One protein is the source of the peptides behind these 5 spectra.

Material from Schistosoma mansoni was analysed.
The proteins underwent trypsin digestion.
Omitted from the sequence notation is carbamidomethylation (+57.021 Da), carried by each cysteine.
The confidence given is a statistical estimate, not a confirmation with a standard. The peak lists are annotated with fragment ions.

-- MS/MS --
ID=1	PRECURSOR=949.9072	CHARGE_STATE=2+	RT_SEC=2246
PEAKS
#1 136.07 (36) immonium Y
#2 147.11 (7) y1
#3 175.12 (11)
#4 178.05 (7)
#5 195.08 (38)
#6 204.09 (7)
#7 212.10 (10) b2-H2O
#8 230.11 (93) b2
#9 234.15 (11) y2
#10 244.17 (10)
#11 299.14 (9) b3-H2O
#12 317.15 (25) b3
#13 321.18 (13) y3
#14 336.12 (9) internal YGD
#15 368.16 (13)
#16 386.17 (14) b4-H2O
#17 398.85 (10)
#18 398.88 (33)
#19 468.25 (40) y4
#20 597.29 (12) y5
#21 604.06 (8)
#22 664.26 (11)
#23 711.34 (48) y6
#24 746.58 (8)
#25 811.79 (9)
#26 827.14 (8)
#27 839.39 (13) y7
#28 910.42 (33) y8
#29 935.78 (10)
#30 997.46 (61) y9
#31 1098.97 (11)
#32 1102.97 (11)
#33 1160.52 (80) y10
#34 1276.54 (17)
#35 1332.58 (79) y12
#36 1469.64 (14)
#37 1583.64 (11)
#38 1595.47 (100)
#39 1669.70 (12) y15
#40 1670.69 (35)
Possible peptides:
  TQSSYGDYSAQNEFSSK	near certain, 99%

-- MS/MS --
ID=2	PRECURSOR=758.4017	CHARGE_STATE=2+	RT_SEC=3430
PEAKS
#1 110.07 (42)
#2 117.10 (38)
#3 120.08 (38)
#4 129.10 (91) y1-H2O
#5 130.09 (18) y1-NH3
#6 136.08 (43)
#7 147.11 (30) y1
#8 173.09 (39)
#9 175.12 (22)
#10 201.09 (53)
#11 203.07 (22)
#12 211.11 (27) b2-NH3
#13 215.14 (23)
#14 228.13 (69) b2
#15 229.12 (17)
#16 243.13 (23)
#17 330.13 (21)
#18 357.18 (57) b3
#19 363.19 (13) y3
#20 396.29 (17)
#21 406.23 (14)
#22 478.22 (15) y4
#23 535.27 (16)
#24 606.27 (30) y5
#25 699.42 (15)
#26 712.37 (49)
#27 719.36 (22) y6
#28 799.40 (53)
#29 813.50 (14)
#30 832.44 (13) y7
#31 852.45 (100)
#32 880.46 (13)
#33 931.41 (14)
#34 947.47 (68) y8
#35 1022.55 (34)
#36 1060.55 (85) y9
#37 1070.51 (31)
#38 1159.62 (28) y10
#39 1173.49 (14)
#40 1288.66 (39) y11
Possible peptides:
  VQEVIDLIQDSEK	near certain, 99%

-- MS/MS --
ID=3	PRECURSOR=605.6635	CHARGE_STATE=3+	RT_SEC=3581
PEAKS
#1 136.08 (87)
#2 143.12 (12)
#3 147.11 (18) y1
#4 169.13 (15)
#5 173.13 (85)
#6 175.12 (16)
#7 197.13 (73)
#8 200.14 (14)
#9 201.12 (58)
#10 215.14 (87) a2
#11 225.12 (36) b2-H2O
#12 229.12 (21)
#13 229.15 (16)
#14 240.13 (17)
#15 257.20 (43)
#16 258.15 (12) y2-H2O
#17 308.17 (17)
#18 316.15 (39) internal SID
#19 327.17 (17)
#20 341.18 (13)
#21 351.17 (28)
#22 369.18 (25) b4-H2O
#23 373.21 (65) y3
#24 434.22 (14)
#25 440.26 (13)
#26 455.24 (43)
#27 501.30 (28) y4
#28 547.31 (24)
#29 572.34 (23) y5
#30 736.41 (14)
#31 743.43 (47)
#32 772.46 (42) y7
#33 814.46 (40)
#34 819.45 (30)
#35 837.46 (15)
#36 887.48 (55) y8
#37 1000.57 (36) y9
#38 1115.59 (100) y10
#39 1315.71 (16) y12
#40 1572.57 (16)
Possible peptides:
  ELGSLSIDLDSLAKPEK	near certain, 99%

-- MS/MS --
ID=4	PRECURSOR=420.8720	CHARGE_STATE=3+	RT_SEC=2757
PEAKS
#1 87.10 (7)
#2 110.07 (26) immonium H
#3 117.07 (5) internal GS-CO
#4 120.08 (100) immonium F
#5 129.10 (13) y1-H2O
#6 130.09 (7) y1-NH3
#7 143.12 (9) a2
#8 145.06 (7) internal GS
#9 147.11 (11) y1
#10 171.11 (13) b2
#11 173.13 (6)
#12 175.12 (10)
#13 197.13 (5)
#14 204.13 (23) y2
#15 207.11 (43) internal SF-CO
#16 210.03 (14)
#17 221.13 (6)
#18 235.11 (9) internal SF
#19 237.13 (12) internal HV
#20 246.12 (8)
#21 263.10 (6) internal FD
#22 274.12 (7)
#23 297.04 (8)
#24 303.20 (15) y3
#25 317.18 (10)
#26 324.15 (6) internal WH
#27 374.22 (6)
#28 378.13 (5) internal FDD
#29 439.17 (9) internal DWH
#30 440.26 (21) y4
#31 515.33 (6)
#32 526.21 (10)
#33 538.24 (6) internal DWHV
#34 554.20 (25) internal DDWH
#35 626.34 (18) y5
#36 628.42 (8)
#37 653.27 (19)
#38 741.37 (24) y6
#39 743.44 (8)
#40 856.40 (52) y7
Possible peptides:
  LGSFDDWHVGK	near certain, 99%

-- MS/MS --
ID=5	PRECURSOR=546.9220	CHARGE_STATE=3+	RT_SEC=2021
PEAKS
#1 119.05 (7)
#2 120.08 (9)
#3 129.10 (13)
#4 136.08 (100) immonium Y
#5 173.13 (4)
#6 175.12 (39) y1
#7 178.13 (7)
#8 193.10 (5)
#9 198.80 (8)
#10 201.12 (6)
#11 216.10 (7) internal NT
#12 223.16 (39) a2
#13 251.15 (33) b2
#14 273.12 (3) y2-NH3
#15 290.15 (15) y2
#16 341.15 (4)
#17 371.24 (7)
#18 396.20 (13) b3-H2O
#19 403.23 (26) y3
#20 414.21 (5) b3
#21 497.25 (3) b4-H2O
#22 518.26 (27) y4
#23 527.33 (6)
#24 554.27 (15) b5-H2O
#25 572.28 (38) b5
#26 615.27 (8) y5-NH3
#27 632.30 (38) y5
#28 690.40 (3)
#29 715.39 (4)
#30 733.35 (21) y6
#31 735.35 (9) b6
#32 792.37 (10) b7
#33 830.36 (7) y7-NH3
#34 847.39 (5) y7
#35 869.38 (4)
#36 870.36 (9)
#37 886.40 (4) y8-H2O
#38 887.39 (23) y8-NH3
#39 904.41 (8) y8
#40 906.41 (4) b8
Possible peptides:
  HIYTGYGNTNDLDR	near certain, 99%

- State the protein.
  Epsin 4/enthoprotin, putative (A0A3Q0KN75).

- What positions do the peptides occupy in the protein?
  VQEVIDLIQDSEK (134-146), HIYTGYGNTNDLDR (159-172), LGSFDDWHVGK (227-237), TQSSYGDYSAQNEFSSK (304-320), ELGSLSIDLDSLAKPEK (546-562).

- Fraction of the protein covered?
  72 of the 583 residues, or 12%.